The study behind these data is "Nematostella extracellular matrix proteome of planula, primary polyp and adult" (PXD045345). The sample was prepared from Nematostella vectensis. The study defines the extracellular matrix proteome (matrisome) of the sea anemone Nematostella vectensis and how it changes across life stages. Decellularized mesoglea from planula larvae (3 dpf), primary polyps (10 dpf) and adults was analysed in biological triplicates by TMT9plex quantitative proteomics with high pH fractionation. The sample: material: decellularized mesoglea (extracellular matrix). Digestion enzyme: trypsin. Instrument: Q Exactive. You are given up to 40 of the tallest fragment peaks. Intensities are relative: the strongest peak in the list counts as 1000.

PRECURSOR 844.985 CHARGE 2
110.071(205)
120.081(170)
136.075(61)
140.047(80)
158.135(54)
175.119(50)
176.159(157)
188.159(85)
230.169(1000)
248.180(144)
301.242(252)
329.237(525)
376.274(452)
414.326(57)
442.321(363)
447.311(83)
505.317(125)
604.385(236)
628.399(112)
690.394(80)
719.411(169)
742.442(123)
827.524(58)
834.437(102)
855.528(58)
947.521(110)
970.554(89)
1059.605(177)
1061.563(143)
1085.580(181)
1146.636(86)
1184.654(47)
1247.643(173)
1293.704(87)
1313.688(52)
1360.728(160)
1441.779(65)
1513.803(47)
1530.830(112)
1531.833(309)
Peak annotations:
230.169  whole tag
301.242  a1
329.237  b1
376.274  y1
414.326  a2
442.321  b2
505.317  y2
604.385  y3
628.399  b3
719.411  y4
742.442  b4
834.437  y5
855.528  b5
947.521  y6
970.554  b6
1061.563  y7
1085.580  b7
1184.654  b8
1247.643  y8
1313.688  b9
1360.728  y9
Rank 1: (tmt)-VIWNLDDVEK(tmt) (high, 99%)
PTMs: a TMT 6/10/11-plex tag on the N-terminus and a TMT 6/10/11-plex tag on K10
Chemical formula: C72[13C]8H127N15[15N]2O22
Calculated monoisotopic mass: 1687.9551 Da
Backbone bonds with an ion: 9 of 9
Source protein: Pyruvate carboxylase (NEMVEDRAFT_v1g159334, A7RIZ0)
Observed mass: 1687.955 Da